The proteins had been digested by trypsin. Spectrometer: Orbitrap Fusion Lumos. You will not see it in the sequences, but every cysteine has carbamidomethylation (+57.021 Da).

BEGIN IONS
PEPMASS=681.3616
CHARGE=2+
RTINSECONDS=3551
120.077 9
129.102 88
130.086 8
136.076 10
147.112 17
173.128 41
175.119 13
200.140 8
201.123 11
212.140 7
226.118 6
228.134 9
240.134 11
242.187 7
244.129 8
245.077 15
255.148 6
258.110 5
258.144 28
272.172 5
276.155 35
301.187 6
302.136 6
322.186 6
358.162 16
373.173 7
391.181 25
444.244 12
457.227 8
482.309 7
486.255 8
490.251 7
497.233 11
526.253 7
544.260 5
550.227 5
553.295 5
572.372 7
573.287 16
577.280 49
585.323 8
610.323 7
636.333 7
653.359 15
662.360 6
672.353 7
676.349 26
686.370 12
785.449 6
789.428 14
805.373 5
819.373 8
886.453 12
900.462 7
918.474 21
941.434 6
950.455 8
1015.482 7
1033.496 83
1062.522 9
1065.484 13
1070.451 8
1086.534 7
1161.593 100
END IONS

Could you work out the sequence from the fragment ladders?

The neutral mass calculated from the precursor m/z 681.3616 and charge 2+ is 1360.709 Da.

y series from the C-terminal end, starting value H2O + H+ (19.018):
y1 147.112: +128.094 = K
y2 276.155: +129.043 = E
y3 391.181: +115.026 = D
y4 490.251: +99.070 = V
y5 577.280: +87.029 = S
y6 676.349: +99.069 = V
y7 789.428: +113.079 = L/I
y8 918.474: +129.046 = E
y9 1033.496: +115.022 = D
y10 1161.593: +128.097 = K
Difference between MH+ and the last y ion: 200.12 = possibly L/I + S, or T + V (order not shown)

b series, N-terminal residue first, counted from a proton (1.007):
b2 201.123: +200.116 = possibly L/I + S, or T + V (order not shown)
b4 444.244: +243.121 = possibly D + K, or R + S (order not shown)
b5 573.287: +129.043 = E
b6 686.370: +113.083 = L/I

These steps get as far as (200.116 Da)KDELVSVDEK, leaving the gaps open. Read L as L or I.

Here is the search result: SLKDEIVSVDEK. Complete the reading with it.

SL weighs 200.116, for the gap of 200.116.
Total: 1360.709 Da calculated, 1360.709 Da from the precursor.

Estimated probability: 99%
Annotation: [(129.102, "y1-18"), (130.086, "y1-17"), (147.112, "y1"), (173.128, "a2"), (201.123, "b2"), (242.187, "internal-LK"), (244.129, "internal-KD"), (245.077, "internal-DE"), (258.144, "y2-18"), (276.155, "y2"), (302.136, "internal-SVD"), (358.162, "internal-DEI"), (373.173, "y3-18"), (391.181, "y3"), (444.244, "b4"), (457.227, "internal-DEIV"), (486.255, "internal-LKDE"), (490.251, "y4"), (573.287, "b5"), (577.280, "y5"), (672.353, "p-18^2+"), (676.349, "y6"), (686.370, "b6"), (789.428, "y7"), (900.462, "y8-18"), (918.474, "y8"), (1015.482, "y9-18"), (1033.496, "y9"), (1161.593, "y10")]